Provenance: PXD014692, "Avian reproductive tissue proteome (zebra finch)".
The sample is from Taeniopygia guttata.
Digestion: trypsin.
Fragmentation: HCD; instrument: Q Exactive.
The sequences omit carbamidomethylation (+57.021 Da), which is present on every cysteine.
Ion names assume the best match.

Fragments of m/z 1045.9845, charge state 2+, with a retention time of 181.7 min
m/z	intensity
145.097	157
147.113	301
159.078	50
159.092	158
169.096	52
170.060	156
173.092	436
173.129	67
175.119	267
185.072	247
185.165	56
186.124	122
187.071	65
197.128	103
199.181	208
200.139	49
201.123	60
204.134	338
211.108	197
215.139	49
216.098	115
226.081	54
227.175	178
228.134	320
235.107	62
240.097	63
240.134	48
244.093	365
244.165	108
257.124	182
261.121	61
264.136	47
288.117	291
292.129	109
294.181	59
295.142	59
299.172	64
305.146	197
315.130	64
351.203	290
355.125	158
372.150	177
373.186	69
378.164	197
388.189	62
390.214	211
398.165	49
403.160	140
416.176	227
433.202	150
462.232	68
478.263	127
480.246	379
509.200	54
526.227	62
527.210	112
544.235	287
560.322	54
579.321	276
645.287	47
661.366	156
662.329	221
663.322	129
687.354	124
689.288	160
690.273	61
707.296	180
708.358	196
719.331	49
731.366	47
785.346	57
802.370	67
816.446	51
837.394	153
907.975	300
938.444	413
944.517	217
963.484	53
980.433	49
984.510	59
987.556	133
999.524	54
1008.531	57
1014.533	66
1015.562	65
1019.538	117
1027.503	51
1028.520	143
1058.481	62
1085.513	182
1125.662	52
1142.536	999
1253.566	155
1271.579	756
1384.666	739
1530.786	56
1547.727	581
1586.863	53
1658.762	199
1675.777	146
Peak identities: y1 = 147.113; y2 = 294.181; y3 = 351.203; y4 = 480.246; y5 = 579.321; y6 = 708.358; y7 = 837.394; y8 = 938.444; y9 = 1085.513; y10 = 1142.536; y11 = 1271.579; y12 = 1384.666; y13 = 1547.727; y14 = 1675.777; b2 = 173.092; b3 = 288.117; b4 = 416.176; b5 = 544.235; b6 = 707.296; y4-H2O = 462.232; y11-H2O = 1253.566; y14-NH3 = 1658.762; b4-H2O = 398.165; b5-H2O = 526.227; b5-NH3 = 527.210; b6-H2O = 689.288; b6-NH3 = 690.273; b7-H2O = 802.370; a2 = 145.097; AD-CO internal = 159.078; AD internal = 187.071; DQ-CO internal = 216.098; DQ internal = 244.093; QQ internal = 257.124; QY-CO internal = 264.136; QY internal = 292.129; ADQ internal = 315.130; DQQ internal = 372.150; FTE internal = 378.164
Sequence: TADQQYLEGFTEEVEGFK
Conf.: secure, 99%
Close rivals: nothing close
Modified residues: none; Formula: C93H135N21O34; Monoisotopic mass: 2089.9480 Da; Error: +3.1 ppm; Bond coverage: 16 of 17; From protein: Hsp90 co-chaperone Cdc37 (A0A674HPR3); Species: Taeniopygia guttata; Precursor neutral mass: 2089.954 Da; Residues the ladder does not order: T1-A2